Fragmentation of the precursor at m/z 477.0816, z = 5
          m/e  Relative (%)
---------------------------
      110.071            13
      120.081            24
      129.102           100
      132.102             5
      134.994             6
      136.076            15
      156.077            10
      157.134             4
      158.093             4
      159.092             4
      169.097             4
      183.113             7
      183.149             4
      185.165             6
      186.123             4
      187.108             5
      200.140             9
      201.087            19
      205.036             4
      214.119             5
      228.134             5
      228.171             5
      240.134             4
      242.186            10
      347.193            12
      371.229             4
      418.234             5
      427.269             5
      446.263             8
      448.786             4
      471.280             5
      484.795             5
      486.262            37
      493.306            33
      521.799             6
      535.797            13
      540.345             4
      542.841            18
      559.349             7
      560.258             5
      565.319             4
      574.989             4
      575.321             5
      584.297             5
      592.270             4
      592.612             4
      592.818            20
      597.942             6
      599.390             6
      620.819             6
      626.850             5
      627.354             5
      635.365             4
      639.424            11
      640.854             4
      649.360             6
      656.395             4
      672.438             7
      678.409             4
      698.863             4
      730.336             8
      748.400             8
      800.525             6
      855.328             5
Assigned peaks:
mz,ion
347.193,y3
446.263,y4
559.349,y5
800.525,y7
493.306,y9 2+
542.841,y10 2+
242.186,b2
371.229,b3
486.262,b9 2+
535.797,b10 2+
592.818,b11 2+
649.360,b12 2+
201.087,y2-H2O
484.795,y9-NH3 2+
427.269,int. NAKL
Putative peptide: LKEASKQADVNLVNAKLLVKEA, secure, 99%
Modified residues: none
Monoisotopic mass: 2380.3690 Da
Residues the ladder does not order: L1-K2, A4-D9, N14-A15, K16-L17, K20-A22

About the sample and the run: Organisms in this study: Escherichia coli and Homo sapiens. Sample details: strain: A549; material: cells. The peptides under study were measured in the absence of a protease digestion step. Tandem mass spectra were obtained on Orbitrap Exploris 480 by means of HCD fragmentation.